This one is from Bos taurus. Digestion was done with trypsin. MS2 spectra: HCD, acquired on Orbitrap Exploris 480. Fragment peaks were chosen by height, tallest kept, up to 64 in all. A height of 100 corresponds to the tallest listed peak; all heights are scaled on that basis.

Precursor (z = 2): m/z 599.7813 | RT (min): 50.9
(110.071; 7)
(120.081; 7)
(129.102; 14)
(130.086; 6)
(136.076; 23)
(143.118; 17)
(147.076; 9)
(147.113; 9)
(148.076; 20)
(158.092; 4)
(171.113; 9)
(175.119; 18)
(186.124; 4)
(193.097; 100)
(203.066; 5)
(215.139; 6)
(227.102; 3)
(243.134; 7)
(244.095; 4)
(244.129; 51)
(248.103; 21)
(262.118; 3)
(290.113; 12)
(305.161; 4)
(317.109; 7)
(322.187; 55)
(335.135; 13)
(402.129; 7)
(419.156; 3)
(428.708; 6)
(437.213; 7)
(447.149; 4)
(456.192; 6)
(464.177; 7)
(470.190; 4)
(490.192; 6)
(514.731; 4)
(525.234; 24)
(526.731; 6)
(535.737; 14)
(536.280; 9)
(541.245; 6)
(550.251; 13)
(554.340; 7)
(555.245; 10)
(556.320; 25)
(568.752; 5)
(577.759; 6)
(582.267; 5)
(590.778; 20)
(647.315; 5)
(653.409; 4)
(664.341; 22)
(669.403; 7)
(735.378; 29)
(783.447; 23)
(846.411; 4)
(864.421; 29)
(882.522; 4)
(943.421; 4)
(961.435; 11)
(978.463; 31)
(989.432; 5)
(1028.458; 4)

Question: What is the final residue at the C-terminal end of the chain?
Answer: The residue is arginine (R).

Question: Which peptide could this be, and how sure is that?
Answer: (cam)-YNEAQVDFR
Confidence in the match: probable
Next best: none

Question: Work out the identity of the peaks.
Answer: y1 = 175.119, y2 = 322.187, y3 = 437.213, y4 = 536.280, y5 = 664.341, y6 = 735.378, y7 = 864.421, y8 = 978.463, b2 = 335.135, b3 = 464.177, y1-NH3 = 158.092, y2-NH3 = 305.161, y5-NH3 = 647.315, y7-H2O = 846.411, y8-NH3 = 961.435, b3-NH3 = 447.149, a1 = 193.097, prec-H2O++ = 590.778, NE internal = 244.095, Imm-F = 120.081, Imm-Y = 136.076

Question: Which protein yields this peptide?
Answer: Syntaxin-3 (STX3, A0AAA9TUV7), residues 134 to 142.

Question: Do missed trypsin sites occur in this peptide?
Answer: The peptide contains none.

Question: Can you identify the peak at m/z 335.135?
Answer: The ion at m/z 335.135 is b2, corresponding to the first 2 residues (YN), charge 1+.